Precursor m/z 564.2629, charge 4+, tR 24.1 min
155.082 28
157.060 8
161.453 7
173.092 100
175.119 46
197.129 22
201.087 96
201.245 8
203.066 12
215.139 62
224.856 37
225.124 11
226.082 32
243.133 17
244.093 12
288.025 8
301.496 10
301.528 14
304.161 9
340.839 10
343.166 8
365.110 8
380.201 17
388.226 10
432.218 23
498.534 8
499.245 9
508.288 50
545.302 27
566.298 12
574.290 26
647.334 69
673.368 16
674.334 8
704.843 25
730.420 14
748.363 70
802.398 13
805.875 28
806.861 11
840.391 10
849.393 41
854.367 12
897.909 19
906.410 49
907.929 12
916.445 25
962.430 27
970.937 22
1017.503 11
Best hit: AEIENSDSDYDREK(+57.02)LQER (probable)
Chemical formula: C91H144N28O39 | Theoretical neutral mass: 2253.0145 Da | Mass error: +3.5 ppm | Share of listed intensity explained: 72% | Bonds covered: 14 of 17 | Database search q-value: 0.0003 | Species: Streptomyces peucetius | Measured neutral mass: 2253.022 Da | Stretches of unproven order: A1-E2, Y10-D11, R12-E13
Ion assignments:
173.09  a2
175.12  y1
201.09  b2
203.07  SD internal
215.14  EI-CO internal
225.12  EI-H2O internal
226.08  EN-H2O internal
243.13  EI internal
244.09  EN internal
304.16  y2
432.22  y3
499.25  y11^3+
508.29  y7^2+
545.30  y4
647.33  y9^2+
704.84  y10^2+
730.42  y5
748.36  y11^2+
805.88  y12^2+
840.39  y13-H2O^2+
849.39  y13^2+
897.91  y14-NH3^2+
906.41  y14^2+
962.43  y15-NH3^2+
970.94  y15^2+

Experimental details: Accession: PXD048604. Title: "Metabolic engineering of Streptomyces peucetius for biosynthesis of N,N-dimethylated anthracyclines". In terms of species, the sample is from Streptomyces peucetius subsp. caesius. Enzymatic digestion was performed using trypsin. The mass spectrometer used was Q Exactive HF, with HCD as the fragmentation method.